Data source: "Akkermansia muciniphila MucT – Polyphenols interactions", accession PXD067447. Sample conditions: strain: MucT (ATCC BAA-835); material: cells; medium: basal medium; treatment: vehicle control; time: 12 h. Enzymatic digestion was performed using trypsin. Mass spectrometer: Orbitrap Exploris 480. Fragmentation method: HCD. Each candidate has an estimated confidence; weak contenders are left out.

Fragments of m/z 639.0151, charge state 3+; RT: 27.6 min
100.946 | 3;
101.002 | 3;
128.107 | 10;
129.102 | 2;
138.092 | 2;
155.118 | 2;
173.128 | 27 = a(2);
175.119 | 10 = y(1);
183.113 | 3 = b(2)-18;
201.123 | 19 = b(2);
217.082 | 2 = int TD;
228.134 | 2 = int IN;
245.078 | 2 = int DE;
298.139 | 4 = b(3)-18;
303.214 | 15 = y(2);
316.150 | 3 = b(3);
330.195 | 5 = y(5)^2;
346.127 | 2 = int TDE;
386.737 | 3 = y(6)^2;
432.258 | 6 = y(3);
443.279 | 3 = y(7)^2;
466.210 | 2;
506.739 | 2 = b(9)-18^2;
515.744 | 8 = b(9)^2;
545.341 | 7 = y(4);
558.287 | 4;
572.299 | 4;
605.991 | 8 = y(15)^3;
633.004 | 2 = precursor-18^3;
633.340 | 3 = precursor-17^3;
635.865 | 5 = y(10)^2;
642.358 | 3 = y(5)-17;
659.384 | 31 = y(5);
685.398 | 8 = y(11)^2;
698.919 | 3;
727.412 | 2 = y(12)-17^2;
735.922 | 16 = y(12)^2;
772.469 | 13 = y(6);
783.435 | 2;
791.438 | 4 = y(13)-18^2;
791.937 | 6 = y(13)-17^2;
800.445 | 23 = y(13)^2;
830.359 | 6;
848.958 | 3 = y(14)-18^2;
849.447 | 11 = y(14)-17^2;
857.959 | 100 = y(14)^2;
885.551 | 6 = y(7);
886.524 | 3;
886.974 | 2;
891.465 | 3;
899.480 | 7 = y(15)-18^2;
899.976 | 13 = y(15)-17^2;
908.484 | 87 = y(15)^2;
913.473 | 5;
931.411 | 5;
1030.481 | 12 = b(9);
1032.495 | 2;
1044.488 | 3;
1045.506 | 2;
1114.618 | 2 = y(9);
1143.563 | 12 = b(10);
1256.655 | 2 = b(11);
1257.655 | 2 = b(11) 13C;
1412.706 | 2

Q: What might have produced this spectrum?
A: VTDETVRNDLINLEKR
Match confidence: confident, 99%